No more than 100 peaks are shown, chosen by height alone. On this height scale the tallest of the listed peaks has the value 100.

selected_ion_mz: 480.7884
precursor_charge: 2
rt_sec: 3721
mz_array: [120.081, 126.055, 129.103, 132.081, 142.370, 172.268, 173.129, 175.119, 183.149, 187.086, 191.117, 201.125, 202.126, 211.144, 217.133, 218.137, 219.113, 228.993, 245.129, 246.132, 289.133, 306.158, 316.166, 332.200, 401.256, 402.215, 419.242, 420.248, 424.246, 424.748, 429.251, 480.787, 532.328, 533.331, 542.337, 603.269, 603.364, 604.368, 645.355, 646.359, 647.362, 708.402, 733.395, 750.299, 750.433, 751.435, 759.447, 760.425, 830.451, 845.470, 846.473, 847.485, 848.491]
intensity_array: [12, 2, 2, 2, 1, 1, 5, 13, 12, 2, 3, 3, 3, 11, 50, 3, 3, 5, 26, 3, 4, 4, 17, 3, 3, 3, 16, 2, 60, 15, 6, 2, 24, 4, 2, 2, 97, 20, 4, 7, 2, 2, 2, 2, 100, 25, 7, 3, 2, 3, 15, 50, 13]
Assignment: IPFAILMR - 99%
Molecular formula: C46H77N11O9S | Theoretical neutral mass: 959.5626 Da | Error: -0.4 ppm | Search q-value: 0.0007 | Measured neutral mass: 959.562 Da
Labelled peaks: 750.433: y6, 603.364: y5, 424.246: y7++, 847.485: y7, 217.133: internal-PF-CO, 245.129: internal-PF, 751.435: y6 isotope, 532.328: y4, 604.368: y5 isotope, 316.166: internal-PFA, 419.242: y3, 424.748: y7++ isotope, 175.119: y1, 848.491: y7 isotope, 183.149: a2, 120.081: immonium F, 211.144: b2, 429.251: b4, 289.133: y2-NH3, 533.331: y4 isotope, 306.158: y2, 402.215: y3-NH3, 246.132: internal-PF isotope, 401.256: a4, 218.137: internal-PF-CO isotope, 191.117: internal-FA-CO, 219.113: internal-FA, 542.337: b5, 420.248: y3 isotope, 480.787: precursor++, 830.451: y7-NH3

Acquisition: Sample details: organism: Metallosphaera javensis and Candidatus Micrarchaeota ARM-1; material: whole cells; treatment: co-culture with symbiont ARM-1. The digesting enzyme was trypsin. Acquisition: HCD on Orbitrap Exploris 480.